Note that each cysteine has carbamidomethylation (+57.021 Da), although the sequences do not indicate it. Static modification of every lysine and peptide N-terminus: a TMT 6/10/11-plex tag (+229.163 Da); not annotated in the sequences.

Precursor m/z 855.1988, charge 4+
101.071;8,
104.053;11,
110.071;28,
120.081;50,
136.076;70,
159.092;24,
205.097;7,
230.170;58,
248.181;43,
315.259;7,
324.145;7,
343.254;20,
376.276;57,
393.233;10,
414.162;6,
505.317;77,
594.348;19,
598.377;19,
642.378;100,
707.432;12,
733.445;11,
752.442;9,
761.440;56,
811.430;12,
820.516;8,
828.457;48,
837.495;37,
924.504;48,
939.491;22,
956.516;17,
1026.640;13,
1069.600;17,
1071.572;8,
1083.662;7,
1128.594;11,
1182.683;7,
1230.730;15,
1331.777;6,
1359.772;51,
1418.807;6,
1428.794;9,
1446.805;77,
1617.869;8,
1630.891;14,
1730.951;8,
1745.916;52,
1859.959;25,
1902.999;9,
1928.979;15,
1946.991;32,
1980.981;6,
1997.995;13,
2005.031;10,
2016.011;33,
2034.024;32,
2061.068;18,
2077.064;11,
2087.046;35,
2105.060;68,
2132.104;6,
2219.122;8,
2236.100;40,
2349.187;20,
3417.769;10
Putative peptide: YIYKGFESPSDNSSAMLLQWHEK
Estimated probability: 0.99
Other candidates: n/a
Mass error: -0.7 ppm
Share of listed intensity explained: 76%
Cleavages seen: 19 of 22
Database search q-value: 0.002
Protein match: Actin-related protein 2/3 complex subunit 5 (ARPC5, O15511)
Protein positions: 109-131
Residues the ladder does not order: I2-K4, P9-S10
Labelled peaks: 376.276: y1 +K; 505.317: y2 +E; 642.378: y3 +H; 828.457: y4 +W; 956.516: y5 +Q; 1069.600: y6 +L; 1182.683: y7 +L; 393.233: b1 +Y; 1026.640: b4 +IYK; 1083.662: b5 +G; 1230.730: b6 +F; 1359.772: b7 +E; 1446.805: b8 +S; 1630.891: b10 +PS; 1745.916: b11 +D; 1859.959: b12 +N; 1946.991: b13 +S; 2034.024: b14 +S; 2105.060: b15 +A; 2236.100: b16 +M; 2349.187: b17 +L; 811.430: y4-NH3; 939.491: y5-NH3; 1428.794: b8-H2O; 1928.979: b13-H2O; 2016.011: b14-H2O; 2087.046: b15-H2O; 1331.777: a7; 1418.807: a8; 2077.064: a15; 3417.769: prec; 205.097: GF internal; 324.145: WH internal; 414.162: PSDN internal; 101.071: immonium Q; 104.053: immonium M; 110.071: immonium H; 120.081: immonium F; 136.076: immonium Y; 159.092: immonium W; 230.170: tag ion

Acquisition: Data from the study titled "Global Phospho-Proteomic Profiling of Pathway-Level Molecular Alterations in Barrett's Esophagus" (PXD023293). organism=Homo sapiens. Sample conditions: material: esophageal biopsy; multiplexed: Barrett's esophagus, paired adjacent normal and non-Barrett's control biopsies. Proteins were digested with trypsin. MS/MS acquired on Q Exactive HF-X. The software merged each recognised isotope cluster into one peak at charge 1.